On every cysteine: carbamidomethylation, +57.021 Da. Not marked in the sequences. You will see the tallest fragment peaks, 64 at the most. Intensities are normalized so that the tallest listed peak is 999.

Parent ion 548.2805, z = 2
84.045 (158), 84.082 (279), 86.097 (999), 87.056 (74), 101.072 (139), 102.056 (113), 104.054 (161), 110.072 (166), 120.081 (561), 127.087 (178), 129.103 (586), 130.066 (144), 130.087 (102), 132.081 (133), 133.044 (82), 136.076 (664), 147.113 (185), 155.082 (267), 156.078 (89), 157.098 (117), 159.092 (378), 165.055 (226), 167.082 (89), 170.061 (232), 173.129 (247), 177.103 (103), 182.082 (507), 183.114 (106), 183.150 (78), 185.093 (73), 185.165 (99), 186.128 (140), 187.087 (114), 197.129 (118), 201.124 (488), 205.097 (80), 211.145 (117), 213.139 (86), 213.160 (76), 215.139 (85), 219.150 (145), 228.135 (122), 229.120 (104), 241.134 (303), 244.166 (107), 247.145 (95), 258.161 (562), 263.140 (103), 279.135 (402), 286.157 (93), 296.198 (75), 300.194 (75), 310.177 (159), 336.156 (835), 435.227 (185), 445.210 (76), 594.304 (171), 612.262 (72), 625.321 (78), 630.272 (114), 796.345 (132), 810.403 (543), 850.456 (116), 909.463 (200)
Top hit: WVGQDSIYK - very likely, 85%
Modified residues: none
Elemental formula: C51H74N12O15
Precursor mass error: +6.2 ppm
Explained intensity: 38%
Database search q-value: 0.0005
Organism: Nematostella vectensis
Order not shown by the fragments: G3-Q4, D5-I7
Peak assignments:
84.045 158 immonium Q-17
84.082 279 immonium K-17
86.097 999 immonium L/I
87.056 74 ?
101.072 139 immonium Q
102.056 113 ?
104.054 161 ?
110.072 166 ?
120.081 561 ?
127.087 178 ?
129.103 586 y(1)-18
130.066 144 ?
130.087 102 y(1)-17
132.081 133 ?
133.044 82 ?
136.076 664 immonium Y
147.113 185 y(1)
155.082 267 ?
156.078 89 ?
157.098 117 ?
159.092 378 immonium W
165.055 226 ?
167.082 89 ?
170.061 232 ?
173.129 247 ?
177.103 103 ?
182.082 507 ?
183.114 106 ?
183.150 78 ?
185.093 73 ?
185.165 99 ?
186.128 140 ?
187.087 114 ?
197.129 118 ?
201.124 488 ?
205.097 80 ?
211.145 117 ?
213.139 86 ?
213.160 76 ?
215.139 85 ?
219.150 145 ?
228.135 122 ?
229.120 104 ?
241.134 303 ?
244.166 107 ?
247.145 95 ?
258.161 562 a(2)
263.140 103 ?
279.135 402 ?
286.157 93 b(2)
296.198 75 ?
300.194 75 ?
310.177 159 y(2)
336.156 835 ?
435.227 185 ?
445.210 76 ?
594.304 171 ?
612.262 72 ?
625.321 78 y(5)
630.272 114 ?
796.345 132 ?
810.403 543 y(7)
850.456 116 ?
909.463 200 y(8)

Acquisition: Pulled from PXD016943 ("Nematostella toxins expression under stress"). Source species: Nematostella vectensis. Recorded for this sample: material: whole polyps (3 females pooled); strain: North Carolina population; treatment: control (20 °C, normal conditions). Digestion was done with trypsin. Instrument: Q Exactive (fragmentation by HCD).